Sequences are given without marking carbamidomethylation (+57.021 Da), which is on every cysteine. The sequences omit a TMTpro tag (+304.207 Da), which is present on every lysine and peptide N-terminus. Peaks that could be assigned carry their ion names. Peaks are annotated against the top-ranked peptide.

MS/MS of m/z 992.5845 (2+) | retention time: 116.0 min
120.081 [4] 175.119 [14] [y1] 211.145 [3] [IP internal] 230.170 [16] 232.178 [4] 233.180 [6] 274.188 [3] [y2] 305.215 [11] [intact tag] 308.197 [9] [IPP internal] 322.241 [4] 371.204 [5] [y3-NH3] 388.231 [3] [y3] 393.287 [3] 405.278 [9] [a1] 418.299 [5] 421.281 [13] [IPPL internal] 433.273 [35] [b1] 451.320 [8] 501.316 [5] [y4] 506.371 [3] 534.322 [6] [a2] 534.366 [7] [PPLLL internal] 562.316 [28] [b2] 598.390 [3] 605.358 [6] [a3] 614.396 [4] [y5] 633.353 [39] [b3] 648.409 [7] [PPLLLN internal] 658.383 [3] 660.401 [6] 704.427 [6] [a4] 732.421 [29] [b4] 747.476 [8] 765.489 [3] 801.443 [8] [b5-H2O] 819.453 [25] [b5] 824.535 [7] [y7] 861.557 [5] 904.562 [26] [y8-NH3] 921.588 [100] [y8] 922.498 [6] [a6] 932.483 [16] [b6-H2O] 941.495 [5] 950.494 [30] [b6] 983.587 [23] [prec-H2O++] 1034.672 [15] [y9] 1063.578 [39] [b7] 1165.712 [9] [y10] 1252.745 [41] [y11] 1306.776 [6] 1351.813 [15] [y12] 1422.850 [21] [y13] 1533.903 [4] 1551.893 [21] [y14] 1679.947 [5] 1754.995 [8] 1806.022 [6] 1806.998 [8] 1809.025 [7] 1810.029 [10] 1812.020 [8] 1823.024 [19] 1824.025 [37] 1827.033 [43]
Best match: QEAVSMIPPLLLNVR (very high)
Modified residues: only the fixed ones
Error: +1.7 ppm
Explained intensity: 72%
Bonds covered: 13 of 14
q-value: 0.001
Taxon: Homo sapiens
Neutral mass: 1983.154 Da

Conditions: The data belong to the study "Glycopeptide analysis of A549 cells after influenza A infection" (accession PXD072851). Sample details: organism: Homo sapiens; influenza A virus; strain: A549; material: cells; fraction: F14. Proteolytic enzyme: trypsin. Tandem mass spectra were obtained by HCD.